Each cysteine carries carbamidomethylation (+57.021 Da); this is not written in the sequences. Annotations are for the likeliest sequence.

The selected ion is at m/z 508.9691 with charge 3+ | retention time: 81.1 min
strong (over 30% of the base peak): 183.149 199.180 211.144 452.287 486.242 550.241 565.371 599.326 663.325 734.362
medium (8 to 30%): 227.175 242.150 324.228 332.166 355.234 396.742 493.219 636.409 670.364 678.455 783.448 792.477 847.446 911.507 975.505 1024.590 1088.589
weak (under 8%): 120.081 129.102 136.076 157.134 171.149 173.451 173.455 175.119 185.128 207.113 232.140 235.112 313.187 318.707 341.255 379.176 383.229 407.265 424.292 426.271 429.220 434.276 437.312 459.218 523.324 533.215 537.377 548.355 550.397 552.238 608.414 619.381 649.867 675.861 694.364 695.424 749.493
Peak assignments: 175.119 = y1 +R; 232.140 = y2 +G; 379.176 = y3 +M[+15.9949]; 493.219 = y4 +N; 550.241 = y5 +G; 663.325 = y6 +L; 332.166 = y6 2+; 734.362 = y7 +A; 847.446 = y8 +I; 975.505 = y9 +Q; 1088.589 = y10 +L; 649.867 = y12 2+ +PI; 227.175 = b2 +II; 324.228 = b3 +P; 437.312 = b4 +I; 550.397 = b5 +L; 678.455 = b6 +Q; 429.220 = y4-CH4SO; 486.242 = y5-CH4SO; 533.215 = y5-NH3; 599.326 = y6-CH4SO; 670.364 = y7-CH4SO; 783.448 = y8-CH4SO; 911.507 = y9-CH4SO; 1024.590 = y10-CH4SO; 199.180 = a2; 157.134 = internal IA-CO; 183.149 = internal IP-CO; 185.128 = internal IA; 211.144 = internal IP; 242.150 = internal LQ; 313.187 = internal QIA; 355.234 = internal ILQ; 426.271 = internal LQIA; 452.287 = internal PILQ; 565.371 = internal PILQI; 636.409 = internal PILQIA
Possible identities:
- IIPILQIALGNM[+15.9949]GR (confidence 0.99)
PTMs: oxidation on M12 | Formula: C68H121N19O18S | Error: -0.2 ppm | Explained intensity: 86% | Bond coverage: 12 of 13 | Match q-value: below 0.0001 | Organism: Sulfurospirillum multivorans | Order not shown by the fragments: none

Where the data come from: Species listed for the study: Sulfurospirillum multivorans and Sulfurospirillum cavolei NBRC 109482. Cleavage enzyme: trypsin. MS instrument: Orbitrap Fusion | fragmentation: HCD.